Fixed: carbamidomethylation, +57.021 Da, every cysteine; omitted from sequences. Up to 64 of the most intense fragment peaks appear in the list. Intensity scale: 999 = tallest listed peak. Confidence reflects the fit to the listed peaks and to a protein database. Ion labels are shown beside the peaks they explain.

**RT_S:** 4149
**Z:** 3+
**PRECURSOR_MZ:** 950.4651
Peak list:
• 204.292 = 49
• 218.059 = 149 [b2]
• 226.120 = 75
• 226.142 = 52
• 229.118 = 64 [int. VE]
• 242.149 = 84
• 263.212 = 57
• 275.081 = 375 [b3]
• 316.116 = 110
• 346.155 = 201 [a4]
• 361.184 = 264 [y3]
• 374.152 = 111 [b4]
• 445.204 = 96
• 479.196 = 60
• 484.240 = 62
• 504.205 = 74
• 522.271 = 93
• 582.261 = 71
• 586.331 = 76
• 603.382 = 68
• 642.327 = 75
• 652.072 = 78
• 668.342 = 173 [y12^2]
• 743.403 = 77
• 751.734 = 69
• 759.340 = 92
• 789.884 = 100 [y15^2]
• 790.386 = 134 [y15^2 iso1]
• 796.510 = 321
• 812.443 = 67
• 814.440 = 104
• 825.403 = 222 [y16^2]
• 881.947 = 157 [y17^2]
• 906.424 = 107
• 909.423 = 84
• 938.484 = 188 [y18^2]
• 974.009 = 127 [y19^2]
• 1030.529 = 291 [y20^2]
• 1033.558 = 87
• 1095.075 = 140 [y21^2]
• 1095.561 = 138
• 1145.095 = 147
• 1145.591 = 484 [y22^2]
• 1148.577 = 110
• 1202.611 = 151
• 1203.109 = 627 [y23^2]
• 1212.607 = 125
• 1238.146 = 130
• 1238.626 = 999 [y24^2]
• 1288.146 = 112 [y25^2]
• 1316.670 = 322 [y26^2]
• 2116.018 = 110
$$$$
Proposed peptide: GCGVADTELALLAGADRVEGTLFGN(deam)GER
Match confidence: fairly high, 95%
Could also be: none in contention
Chemical formula: C119H193N35O44S; Mass error: +2.6 ppm; Intensity explained: 63%; Species: Anaerostipes caccae; Order not shown by the fragments: G1-C2, G14-D16, R17-N25, G26-R28

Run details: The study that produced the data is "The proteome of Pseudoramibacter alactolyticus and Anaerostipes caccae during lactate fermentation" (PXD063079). Organisms in this study: Anaerostipes caccae and Pseudoramibacter alactolyticus. Experimental condition: material: cells; time: mid-exponential phase. The proteins underwent trypsin digestion. Fragmentation was carried out by HCD, with Q Exactive as the instrument.